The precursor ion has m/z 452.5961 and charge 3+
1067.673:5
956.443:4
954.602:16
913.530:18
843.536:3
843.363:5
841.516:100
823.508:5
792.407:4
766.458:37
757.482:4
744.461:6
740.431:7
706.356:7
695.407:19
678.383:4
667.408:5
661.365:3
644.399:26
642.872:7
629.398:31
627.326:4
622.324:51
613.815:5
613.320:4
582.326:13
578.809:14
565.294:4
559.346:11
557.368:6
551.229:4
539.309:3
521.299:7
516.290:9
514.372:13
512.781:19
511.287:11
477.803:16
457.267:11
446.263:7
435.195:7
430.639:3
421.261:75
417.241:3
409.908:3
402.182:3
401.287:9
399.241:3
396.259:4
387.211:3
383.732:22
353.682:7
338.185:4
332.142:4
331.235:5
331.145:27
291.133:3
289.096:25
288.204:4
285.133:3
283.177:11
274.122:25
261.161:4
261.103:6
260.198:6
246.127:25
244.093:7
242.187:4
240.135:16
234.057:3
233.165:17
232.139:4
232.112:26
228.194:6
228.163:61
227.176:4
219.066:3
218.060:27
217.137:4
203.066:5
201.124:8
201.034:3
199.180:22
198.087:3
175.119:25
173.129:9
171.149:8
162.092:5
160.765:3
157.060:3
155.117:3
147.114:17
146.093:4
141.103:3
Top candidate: AGC[Carbamidomethyl]LIPK[Carbamidomethyl]LDALK
Assignment confidence: 0.90
Mods: carbamidomethylation on C3 and carbamidomethylation on K7 | Monoisotopic mass: 1354.7643 Da | Precursor mass error: +1.6 ppm | Share of listed intensity explained: 35% | Bonds covered: 11 of 11 | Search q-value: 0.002 | Neutral mass: 1354.766 Da
Fragment annotation: 841.516 -> y7; 421.261 -> y7++; 331.145 -> GC[Carbamidomethyl]L internal; 289.096 -> b3; 695.407 -> PK[Carbamidomethyl]LDAL internal; 147.114 -> y1; 477.803 -> y8++; 954.602 -> y8; 582.326 -> PK[Carbamidomethyl]LDA internal; 511.287 -> PK[Carbamidomethyl]LD internal; 559.346 -> y5; 642.872 -> y11++; 446.263 -> y4; 260.198 -> y2; 261.103 -> a3; 744.461 -> y6; 331.235 -> y3; 1067.673 -> y9; 823.508 -> y7-H2O; 242.187 -> y2-H2O; 396.259 -> IPK[Carbamidomethyl] internal; 402.182 -> b4; 409.908 -> y10+++

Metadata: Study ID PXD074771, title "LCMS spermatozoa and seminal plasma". This one is from Equus caballus. Sample details: material: seminal plasma. Proteins were subjected to digestion with trypsin. Instrument: Q Exactive HF; fragmentation: HCD.